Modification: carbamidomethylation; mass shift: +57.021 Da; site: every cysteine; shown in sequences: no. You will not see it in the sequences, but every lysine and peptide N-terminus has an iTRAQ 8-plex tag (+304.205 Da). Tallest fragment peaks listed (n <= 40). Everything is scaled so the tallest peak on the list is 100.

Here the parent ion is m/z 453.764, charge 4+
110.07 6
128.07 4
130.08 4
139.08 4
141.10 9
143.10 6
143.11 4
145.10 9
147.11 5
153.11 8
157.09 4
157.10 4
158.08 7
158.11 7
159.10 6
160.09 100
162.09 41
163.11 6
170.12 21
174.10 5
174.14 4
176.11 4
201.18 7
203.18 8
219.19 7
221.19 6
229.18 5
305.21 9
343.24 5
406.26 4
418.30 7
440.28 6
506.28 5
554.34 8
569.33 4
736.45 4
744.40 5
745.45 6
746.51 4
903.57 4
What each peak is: 418.30 = b1, 569.33 = y7^2, 903.57 = y5-H2O
Putative peptide: LAGESESNLRK [weak, 60%]

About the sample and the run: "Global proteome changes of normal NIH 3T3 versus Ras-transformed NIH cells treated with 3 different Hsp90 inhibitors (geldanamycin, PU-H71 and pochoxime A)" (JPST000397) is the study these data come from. The specimen is from Mus musculus. Sample conditions: material: cultured fibroblast cells; time: 24 h treatment; medium: DMEM with 10% fetal bovine serum; mixed in run: normal NIH-3T3 and Ras-transformed NIH-3T3 cells treated with vehicle (DMSO), geldanamycin, PU-H71 or pochoxime A. The peptides come from proteins digested with trypsin. Data acquired on TripleTOF 5600.